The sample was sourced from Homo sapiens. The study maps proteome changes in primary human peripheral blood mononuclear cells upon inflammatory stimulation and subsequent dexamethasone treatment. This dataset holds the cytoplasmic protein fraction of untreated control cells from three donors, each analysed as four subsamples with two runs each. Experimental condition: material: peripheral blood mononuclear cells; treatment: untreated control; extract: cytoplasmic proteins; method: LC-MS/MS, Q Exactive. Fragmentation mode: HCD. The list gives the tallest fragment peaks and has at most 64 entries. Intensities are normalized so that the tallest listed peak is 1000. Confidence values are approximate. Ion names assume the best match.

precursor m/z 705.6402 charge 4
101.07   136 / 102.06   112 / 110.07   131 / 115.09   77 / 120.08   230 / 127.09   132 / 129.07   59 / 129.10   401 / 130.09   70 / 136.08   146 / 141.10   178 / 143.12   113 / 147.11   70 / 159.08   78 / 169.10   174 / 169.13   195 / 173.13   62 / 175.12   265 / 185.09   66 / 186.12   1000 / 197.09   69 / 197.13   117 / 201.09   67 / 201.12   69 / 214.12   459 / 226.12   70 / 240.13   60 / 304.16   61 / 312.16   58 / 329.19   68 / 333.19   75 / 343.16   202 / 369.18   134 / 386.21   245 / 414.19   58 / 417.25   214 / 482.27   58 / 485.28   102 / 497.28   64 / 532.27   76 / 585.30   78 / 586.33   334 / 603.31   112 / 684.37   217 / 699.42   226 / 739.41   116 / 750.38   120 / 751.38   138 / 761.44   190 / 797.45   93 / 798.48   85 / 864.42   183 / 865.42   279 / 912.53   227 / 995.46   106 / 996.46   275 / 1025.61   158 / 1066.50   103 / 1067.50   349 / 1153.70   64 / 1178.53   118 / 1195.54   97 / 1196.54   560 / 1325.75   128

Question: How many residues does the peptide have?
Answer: It contains 29 residues.

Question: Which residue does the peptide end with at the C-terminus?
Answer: G, glycine.

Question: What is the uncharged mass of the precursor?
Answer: It is 2818.532 Da, since (m/z − 1.00728) × 4 gives that value.

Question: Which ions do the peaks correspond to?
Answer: y3 = 329.19, y4 = 386.21, y5 = 485.28, y6 = 586.33, y7 = 699.42, y8 = 798.48, y9 = 912.53, y10 = 1025.61, y11 = 1153.70, y13 = 1325.75, y15++ = 761.44, b6 = 585.30, b7 = 684.37, b8 = 797.45, y3-NH3 = 312.16, a2 = 115.09, imm Q = 101.07

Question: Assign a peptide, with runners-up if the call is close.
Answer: AAQKADVLTTGAGNPVGDKLNVITVGPRG
Match confidence: 0.99

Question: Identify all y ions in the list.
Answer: y3, y4, y5, y6, y7, y8, y9, y10, y11, y13 and y15.

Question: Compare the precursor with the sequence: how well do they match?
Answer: Theoretical m/z 705.6398; mass error +0.6 ppm.